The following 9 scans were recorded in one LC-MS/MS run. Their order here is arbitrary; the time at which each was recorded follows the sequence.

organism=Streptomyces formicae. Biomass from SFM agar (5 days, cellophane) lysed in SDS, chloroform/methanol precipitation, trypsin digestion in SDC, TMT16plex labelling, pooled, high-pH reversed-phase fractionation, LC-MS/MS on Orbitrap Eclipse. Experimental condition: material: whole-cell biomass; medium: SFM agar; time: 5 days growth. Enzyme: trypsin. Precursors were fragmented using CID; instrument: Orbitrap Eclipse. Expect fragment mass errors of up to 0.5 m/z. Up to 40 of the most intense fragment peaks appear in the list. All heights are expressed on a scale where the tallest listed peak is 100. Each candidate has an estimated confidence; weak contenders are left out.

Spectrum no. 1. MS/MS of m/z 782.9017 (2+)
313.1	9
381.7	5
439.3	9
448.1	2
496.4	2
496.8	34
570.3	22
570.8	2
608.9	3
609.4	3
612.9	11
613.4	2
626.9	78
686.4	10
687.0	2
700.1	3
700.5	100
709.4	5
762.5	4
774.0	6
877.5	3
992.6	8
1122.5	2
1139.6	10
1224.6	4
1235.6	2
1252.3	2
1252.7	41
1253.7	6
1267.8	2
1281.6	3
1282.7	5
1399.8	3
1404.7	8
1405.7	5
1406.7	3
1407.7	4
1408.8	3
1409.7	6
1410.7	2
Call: (tmtpro)-VRSDDDFIFF
Confidence: confident
Peak assignments: 313.1 (y2) | 762.5 (b4) | 877.5 (b5) | 439.3 (b5 2+) | 992.6 (b6) | 496.8 (b6 2+) | 1139.6 (b7) | 570.3 (b7 2+) | 1252.7 (b8) | 626.9 (b8 2+) | 1399.8 (b9) | 700.5 (b9 2+) | 1122.5 (b7-NH3) | 1235.6 (b8-NH3) | 1224.6 (a8) | 774.0 (parent-H2O 2+) | 1253.7 (b8 13C)
tR = 97.4 min

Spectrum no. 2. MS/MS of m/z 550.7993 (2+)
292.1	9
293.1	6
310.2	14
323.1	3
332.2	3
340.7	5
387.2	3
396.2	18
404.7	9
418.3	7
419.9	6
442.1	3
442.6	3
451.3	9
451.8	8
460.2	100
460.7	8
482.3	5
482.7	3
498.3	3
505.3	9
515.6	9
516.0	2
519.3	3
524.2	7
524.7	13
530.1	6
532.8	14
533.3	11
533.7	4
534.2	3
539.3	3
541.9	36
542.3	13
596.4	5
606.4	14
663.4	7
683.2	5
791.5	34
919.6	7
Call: (tmtpro)-LSTGQQY
Confidence: confident
Peak assignments: 310.2 (y2) | 596.4 (y5) | 683.2 (y6) | 418.3 (b1) | 505.3 (b2) | 606.4 (b3) | 663.4 (b4) | 791.5 (b5) | 919.6 (b6) | 292.1 (y2-H2O) | 541.9 (parent-H2O 2+)
tR = 54.7 min

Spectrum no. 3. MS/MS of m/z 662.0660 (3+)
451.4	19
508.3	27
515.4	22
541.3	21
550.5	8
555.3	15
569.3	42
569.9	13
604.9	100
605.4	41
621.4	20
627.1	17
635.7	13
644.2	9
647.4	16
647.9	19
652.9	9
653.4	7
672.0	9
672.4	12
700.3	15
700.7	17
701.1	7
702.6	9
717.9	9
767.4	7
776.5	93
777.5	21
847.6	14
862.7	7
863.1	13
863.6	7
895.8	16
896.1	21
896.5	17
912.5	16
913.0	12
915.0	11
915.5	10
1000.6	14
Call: (tmtpro)-NVLAVAAGHAPEVK(tmtpro)
Confidence: confident
Peak assignments: 451.4 (y1) | 550.5 (y2) | 776.5 (y4) | 847.6 (y5) | 702.6 (b4) | 1000.6 (b8) | 569.3 (b9 2+) | 604.9 (b10 2+) | 653.4 (b11 2+) | 717.9 (b12 2+) | 767.4 (b13 2+) | 777.5 (y4 13C)
tR = 70.1 min

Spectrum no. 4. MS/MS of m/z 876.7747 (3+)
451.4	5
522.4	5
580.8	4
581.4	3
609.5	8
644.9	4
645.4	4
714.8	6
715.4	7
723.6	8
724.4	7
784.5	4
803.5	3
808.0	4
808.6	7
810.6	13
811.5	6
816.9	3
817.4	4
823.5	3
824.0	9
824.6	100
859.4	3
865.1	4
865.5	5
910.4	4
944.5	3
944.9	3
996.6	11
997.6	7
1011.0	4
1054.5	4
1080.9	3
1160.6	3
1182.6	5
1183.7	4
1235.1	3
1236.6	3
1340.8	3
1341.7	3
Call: (tmtpro)-LTAGHC(cam)TDGAGTWWSNSAK(tmtpro)
Confidence: confident
Peak assignments: 451.4 (y1) | 522.4 (y2) | 609.5 (y3) | 810.6 (y5) | 996.6 (y6) | 1182.6 (y7) | 1340.8 (y9) | 784.5 (b5) | 1160.6 (b8) | 580.8 (b8 2+) | 644.9 (b10 2+) | 816.9 (b13 2+) | 808.0 (b13-H2O 2+) | 723.6 (y4 or b12 2+) | 811.5 (y5 13C) | 997.6 (y6 13C) | 1183.7 (y7 13C) | 1341.7 (y9 13C)
tR = 70.0 min

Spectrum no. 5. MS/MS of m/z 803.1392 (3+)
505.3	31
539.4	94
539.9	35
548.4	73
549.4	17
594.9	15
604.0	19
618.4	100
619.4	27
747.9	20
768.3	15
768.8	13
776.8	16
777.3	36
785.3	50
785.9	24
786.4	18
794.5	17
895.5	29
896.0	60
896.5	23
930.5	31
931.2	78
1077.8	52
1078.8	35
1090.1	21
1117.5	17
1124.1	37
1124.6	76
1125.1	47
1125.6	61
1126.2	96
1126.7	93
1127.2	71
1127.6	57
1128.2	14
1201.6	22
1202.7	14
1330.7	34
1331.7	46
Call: (tmtpro)-AEIPAQSAEEPK(tmtpro)PK(tmtpro)
Confidence: confident
Peak assignments: 548.4 (y2) | 1077.8 (y4) | 539.4 (y4 2+) | 604.0 (y5 2+) | 747.9 (y8 2+) | 895.5 (y11 2+) | 505.3 (b2) | 618.4 (b3) | 1201.6 (b9) | 1330.7 (b10) | 930.5 (b12 2+) | 549.4 (y2 13C) | 619.4 (b3 13C) | 1078.8 (y4 13C) | 1202.7 (b9 13C)
tR = 55.4 min

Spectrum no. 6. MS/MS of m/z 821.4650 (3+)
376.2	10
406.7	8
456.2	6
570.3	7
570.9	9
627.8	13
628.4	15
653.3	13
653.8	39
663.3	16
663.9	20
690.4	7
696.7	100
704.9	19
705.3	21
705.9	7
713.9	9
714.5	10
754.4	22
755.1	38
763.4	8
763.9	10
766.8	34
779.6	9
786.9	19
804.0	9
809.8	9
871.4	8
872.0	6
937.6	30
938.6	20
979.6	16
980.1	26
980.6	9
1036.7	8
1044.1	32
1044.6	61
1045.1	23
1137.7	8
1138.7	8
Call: (tmtpro)-ELGAHVVEDATVK(tmtpro)EPLF
Confidence: confident
Peak assignments: 376.2 (y3) | 937.6 (y5) | 1036.7 (y6) | 1137.7 (y7) | 406.7 (b5 2+) | 456.2 (b6 2+) | 570.3 (b8 2+) | 627.8 (b9 2+) | 663.3 (b10 2+) | 713.9 (b11 2+) | 763.4 (b12 2+) | 979.6 (b13 2+) | 1044.1 (b14 2+) | 696.7 (b14 3+) | 766.8 (b16 3+) | 704.9 (b11-H2O 2+) | 754.4 (b12-H2O 2+) | 653.3 (y9-H2O 2+ or b13 3+) | 938.6 (y5 13C)
tR = 83.9 min

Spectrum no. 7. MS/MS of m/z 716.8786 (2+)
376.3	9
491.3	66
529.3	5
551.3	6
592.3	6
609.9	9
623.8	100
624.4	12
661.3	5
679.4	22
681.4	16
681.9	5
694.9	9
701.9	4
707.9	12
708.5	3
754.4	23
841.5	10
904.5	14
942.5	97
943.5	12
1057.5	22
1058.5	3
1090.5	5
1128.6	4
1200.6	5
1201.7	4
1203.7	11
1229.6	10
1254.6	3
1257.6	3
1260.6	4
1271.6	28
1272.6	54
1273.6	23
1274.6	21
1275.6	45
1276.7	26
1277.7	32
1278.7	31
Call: (tmtpro)-ADTSPGAWRPA
Confidence: confident
Peak assignments: 529.3 (y4) | 754.4 (y7) | 841.5 (y8) | 942.5 (y9) | 1057.5 (y10) | 376.3 (b1) | 491.3 (b2) | 592.3 (b3) | 679.4 (b4) | 904.5 (b7) | 1090.5 (b8) | 623.8 (b9 2+) | 661.3 (b4-H2O) | 1229.6 (b9-NH3) | 707.9 (parent-H2O 2+) | 943.5 (y9 13C) | 1058.5 (y10 13C)
tR = 55.8 min

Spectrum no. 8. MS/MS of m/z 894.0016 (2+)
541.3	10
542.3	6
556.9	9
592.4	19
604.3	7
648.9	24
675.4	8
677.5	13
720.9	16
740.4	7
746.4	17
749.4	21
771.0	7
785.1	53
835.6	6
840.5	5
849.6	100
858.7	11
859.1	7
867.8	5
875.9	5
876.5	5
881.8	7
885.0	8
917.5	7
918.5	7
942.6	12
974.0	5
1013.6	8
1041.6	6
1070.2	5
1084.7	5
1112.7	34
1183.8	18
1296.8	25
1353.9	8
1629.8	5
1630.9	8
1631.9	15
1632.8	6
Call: (tmtpro)-RVGEPVAVALGSGAEA
Confidence: confident
Peak assignments: 604.3 (y7) | 675.4 (y8) | 1041.6 (y12) | 746.4 (b4) | 942.6 (b6) | 1013.6 (b7) | 1112.7 (b8) | 556.9 (b8 2+) | 1183.8 (b9) | 592.4 (b9 2+) | 1296.8 (b10) | 648.9 (b10 2+) | 1353.9 (b11) | 677.5 (b11 2+) | 720.9 (b12 2+) | 749.4 (b13 2+) | 785.1 (b14 2+) | 849.6 (b15 2+) | 1084.7 (a8) | 885.0 (parent-H2O 2+)
tR = 68.3 min

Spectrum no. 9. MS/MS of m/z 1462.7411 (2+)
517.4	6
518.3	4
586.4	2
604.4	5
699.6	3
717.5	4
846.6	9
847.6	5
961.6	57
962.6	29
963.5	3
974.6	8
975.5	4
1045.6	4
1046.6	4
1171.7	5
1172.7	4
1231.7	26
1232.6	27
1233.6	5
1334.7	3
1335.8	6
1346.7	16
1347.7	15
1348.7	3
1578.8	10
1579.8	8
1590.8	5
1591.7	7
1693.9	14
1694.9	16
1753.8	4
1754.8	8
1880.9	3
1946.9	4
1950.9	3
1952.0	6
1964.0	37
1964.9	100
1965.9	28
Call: (tmtpro)-LVSIEDPLYEDDWAGWNVITER
Confidence: confident
Peak assignments: 518.3 (y4) | 974.6 (y8) | 1045.6 (y9) | 1231.7 (y10) | 1346.7 (y11) | 1590.8 (y13) | 1753.8 (y14) | 1964.0 (y16) | 517.4 (b2) | 604.4 (b3) | 717.5 (b4) | 846.6 (b5) | 961.6 (b6) | 1171.7 (b8) | 1334.7 (b9) | 1578.8 (b11) | 1693.9 (b12) | 1950.9 (b14) | 1946.9 (y16-NH3) | 586.4 (b3-H2O) | 699.6 (b4-H2O) | 847.6 (b5 13C) | 962.6 (b6 13C) | 975.5 (y8 13C) | 1172.7 (b8 13C) | 1347.7 (y11 13C) | 1579.8 (b11 13C) | 1694.9 (b12 13C)
tR = 105.0 min